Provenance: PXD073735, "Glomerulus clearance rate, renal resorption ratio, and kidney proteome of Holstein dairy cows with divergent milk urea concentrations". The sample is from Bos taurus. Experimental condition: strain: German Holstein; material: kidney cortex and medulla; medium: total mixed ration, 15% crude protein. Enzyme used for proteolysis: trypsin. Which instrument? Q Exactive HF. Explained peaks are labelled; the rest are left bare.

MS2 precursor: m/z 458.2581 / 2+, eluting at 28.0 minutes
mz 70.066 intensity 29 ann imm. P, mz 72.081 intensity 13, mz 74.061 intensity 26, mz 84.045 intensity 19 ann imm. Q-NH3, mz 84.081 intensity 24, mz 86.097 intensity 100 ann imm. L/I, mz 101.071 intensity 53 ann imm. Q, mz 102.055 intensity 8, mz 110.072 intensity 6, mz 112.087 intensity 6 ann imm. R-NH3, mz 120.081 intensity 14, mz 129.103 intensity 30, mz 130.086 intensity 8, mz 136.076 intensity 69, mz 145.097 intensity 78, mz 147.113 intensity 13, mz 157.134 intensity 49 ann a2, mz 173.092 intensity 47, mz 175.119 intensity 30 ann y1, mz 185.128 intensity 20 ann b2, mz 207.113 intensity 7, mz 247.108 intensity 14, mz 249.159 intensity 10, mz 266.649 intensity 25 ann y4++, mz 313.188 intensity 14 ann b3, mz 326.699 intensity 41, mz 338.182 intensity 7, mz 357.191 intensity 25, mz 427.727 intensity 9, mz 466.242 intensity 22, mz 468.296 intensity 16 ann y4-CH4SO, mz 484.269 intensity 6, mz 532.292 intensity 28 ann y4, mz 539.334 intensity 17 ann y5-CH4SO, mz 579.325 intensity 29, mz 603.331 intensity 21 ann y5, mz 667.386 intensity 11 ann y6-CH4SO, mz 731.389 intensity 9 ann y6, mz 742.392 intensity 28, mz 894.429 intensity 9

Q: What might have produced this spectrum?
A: ALQAPLM(ox)R [98%]

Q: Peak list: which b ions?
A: b2 and b3.

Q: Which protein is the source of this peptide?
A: Malonyl-CoA decarboxylase, mitochondrial (MLYCD, A5PJC5), residues 399 to 406.